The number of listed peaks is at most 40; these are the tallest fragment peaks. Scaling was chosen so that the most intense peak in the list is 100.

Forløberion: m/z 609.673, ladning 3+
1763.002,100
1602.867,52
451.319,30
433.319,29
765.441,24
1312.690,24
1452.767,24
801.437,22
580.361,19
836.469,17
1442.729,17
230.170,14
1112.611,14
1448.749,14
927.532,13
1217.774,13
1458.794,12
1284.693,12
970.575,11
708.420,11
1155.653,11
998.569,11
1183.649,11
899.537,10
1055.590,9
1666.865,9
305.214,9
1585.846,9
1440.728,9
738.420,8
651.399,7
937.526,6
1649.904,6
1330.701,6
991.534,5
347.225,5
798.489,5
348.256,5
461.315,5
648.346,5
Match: [+304.2071]-RM[+15.9949]GPGATAGGAEK[+304.2071]
Chance of being right: 99%
Modified residues: a TMTpro tag on the N-terminus, oxidation on M2 and a TMTpro tag on K13
Intensity explained: 41%
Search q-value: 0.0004
Annotation: intact tag at 305.214, a1 at 433.319, y1 at 451.319, b1 at 461.315, y2 at 580.361, b3-NH3 at 648.346, y3 at 651.399, y4 at 708.420, y5 at 765.441, b5-H2O at 801.437, b7-CH4SO at 927.532, y7 at 937.526, b7 at 991.534, b8-CH4SO at 998.569, b9-CH4SO at 1055.590, b10-CH4SO at 1112.611, b11-CH4SO at 1183.649, b12-CH4SO at 1312.690

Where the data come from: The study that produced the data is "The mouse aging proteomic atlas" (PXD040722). Taxon: Mus musculus. Recorded for this sample: strain: C57BL/6J; genotype: wild type; mixed in run: ages 6, 15, 24 and 30 months. Cleavage enzyme: trypsin. The mass spectrometer used for acquisition was Orbitrap Fusion Lumos.